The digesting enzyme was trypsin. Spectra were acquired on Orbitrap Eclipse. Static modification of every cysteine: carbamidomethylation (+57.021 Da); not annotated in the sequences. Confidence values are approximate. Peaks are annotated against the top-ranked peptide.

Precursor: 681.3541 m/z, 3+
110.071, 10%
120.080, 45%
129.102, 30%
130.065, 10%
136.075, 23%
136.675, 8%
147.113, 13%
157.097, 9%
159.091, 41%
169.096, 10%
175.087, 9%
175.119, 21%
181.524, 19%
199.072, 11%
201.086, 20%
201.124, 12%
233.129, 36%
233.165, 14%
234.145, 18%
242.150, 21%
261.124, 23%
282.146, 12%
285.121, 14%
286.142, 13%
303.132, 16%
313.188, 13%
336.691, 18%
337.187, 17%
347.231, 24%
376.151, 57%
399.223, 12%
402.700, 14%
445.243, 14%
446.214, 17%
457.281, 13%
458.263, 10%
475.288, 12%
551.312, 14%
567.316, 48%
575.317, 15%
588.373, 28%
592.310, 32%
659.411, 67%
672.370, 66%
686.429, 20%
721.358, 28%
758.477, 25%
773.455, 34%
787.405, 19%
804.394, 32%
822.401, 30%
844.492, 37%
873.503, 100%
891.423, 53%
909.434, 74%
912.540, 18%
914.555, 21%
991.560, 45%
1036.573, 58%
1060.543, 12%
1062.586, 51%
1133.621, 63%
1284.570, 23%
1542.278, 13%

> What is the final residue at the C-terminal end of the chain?
Lysine, K.

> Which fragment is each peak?
147.113 y1 | 234.145 y2 | 347.231 y3 | 475.288 y4 | 588.373 y5 | 659.411 y6 | 758.477 y7 | 873.503 y8 | 1036.573 y9 | 1133.621 y10 | 567.316 y10²⁺ | 445.243 b5 | 592.310 b6 | 721.358 b7 | 822.401 b8 | 909.434 b9 | 1284.570 b12 | 129.102 y1-H2O | 457.281 y4-H2O | 458.263 y4-NH3 | 804.394 b8-H2O | 402.700 b8-H2O²⁺ | 891.423 b9-H2O | 446.214 b9-H2O²⁺ | 201.124 int(IS) | 233.129 int(PY-CO) | 242.150 int(LQ) | 261.124 int(PY) | 286.142 int(TSP) | 313.188 int(ALQ) | 376.151 int(PYD) | 399.223 int(DVAL) | 120.080 immonium F | 136.075 immonium Y

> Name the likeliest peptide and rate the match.
KSGTAFETSPYDVALQISK
Reliability: high, 99%